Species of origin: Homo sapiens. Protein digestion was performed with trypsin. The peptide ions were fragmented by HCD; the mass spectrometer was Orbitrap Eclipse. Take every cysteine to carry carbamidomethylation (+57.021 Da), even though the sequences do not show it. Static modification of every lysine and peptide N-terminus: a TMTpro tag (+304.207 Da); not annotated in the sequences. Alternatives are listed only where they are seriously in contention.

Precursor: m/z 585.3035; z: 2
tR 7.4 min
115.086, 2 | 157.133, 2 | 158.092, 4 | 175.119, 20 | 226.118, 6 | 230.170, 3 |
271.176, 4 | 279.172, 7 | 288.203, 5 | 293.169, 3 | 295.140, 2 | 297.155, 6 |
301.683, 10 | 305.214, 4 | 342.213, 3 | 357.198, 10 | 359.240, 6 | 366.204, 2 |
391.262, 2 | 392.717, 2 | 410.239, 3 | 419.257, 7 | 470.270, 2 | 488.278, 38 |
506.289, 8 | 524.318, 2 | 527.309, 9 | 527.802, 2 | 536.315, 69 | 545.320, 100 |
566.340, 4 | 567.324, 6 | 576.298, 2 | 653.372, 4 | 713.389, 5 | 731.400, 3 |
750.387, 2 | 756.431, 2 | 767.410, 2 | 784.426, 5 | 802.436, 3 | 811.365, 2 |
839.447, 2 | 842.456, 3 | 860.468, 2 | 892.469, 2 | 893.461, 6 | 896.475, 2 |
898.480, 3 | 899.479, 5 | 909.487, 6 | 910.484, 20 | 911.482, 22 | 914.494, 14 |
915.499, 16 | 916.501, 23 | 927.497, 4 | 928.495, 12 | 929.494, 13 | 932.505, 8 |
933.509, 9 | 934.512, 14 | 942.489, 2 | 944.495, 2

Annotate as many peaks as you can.
ion	m/z
y1	175.12
y2	288.20
y3	359.24
b1	419.26
b4	811.37
y1-NH3	158.09
y2-NH3	271.18
y3-NH3	342.21
y4-NH3	470.27
y5-NH3	567.32
y6-H3PO4	653.37
b2-H3PO4	488.28
b4-H3PO4	713.39
b5-H3PO4	784.43
a1	391.26
parent-H3PO4(2+)	536.32
parent-H2O(2+)	576.30
int PQA	297.16
int PQAL	410.24
cleaved tag	305.21

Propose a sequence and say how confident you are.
{"NS[Phospho]PQALR": 0.99}

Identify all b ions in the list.
b1 and b4.